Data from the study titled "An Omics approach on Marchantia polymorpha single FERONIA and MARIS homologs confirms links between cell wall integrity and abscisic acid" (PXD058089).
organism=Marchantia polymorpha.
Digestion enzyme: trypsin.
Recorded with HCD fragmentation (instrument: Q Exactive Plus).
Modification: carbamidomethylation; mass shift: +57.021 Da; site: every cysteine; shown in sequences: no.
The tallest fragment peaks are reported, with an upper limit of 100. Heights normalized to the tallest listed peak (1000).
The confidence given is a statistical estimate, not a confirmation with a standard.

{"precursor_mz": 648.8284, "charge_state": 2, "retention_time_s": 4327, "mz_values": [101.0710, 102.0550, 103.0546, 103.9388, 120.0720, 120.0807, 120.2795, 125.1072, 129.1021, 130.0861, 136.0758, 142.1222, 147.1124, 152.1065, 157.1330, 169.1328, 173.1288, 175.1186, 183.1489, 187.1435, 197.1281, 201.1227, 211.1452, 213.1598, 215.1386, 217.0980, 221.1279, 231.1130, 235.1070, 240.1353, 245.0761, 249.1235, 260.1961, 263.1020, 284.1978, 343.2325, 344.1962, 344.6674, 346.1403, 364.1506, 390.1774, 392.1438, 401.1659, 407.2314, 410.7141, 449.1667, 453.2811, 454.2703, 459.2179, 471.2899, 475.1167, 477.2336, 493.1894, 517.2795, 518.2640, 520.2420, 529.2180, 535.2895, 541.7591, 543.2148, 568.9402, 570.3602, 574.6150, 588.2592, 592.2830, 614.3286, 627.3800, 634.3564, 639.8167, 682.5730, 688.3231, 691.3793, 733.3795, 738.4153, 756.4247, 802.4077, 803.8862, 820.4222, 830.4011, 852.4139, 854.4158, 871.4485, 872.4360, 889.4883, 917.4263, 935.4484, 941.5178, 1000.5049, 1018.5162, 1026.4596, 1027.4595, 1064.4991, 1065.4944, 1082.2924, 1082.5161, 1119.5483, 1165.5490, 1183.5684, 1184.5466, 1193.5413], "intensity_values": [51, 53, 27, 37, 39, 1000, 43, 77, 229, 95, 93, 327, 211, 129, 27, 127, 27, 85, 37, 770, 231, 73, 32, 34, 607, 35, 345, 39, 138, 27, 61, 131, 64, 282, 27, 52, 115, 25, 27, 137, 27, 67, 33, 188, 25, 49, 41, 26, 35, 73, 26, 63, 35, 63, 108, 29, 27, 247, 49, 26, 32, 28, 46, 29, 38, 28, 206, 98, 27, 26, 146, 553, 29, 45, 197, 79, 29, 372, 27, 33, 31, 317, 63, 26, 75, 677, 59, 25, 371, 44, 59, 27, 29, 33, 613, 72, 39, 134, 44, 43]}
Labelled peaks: 147.11 [y1], 260.20 [y2], 407.23 [y3], 535.29 [y4], 634.36 [y5], 691.38 [y6], 820.42 [y7], 410.71 [y7++], 935.45 [y8], 1082.52 [y9], 541.76 [y9++], 1183.57 [y10], 592.28 [y10++], 215.14 [b2], 477.23 [b4], 129.10 [y1-H2O], 130.09 [y1-NH3], 343.23 [y3-CH4SO], 471.29 [y4-CH4SO], 517.28 [y4-H2O], 518.26 [y4-NH3], 570.36 [y5-CH4SO], 627.38 [y6-CH4SO], 756.42 [y7-CH4SO], 802.41 [y7-H2O], 871.45 [y8-CH4SO], 1018.52 [y9-CH4SO], 1064.50 [y9-H2O], 1065.49 [y9-NH3], 1165.55 [y10-H2O], 197.13 [b2-H2O], 344.20 [b3-H2O], 459.22 [b4-H2O], 588.26 [b5-H2O], 187.14 [a2], 639.82 [precursor-H2O++], 221.13 [int. TF-CO], 231.11 [int. TF-H2O], 235.11 [int. FD-CO], 245.08 [int. DE], 249.12 [int. TF], 263.10 [int. FD], 346.14 [int. TFD-H2O], 364.15 [int. TFD], 392.14 [int. FDE], 401.17 [int. DEGV], 449.17 [int. FDEG], 493.19 [int. TFDE], 101.07 [Imm-Q], 102.06 [Imm-E], 120.08 [Imm-F]
Candidates, best first:
#1 LTFDEGVQM(+15.99)LK	very high
Formula: C57H93N13O19S; Matched intensity: 79%; Backbone bonds with an ion: 10 of 10; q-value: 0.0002; Protein match: aspartate--tRNA ligase (Mp_4g09670, A0AAF6B867); Protein positions: 389-399; Neutral mass: 1295.642 Da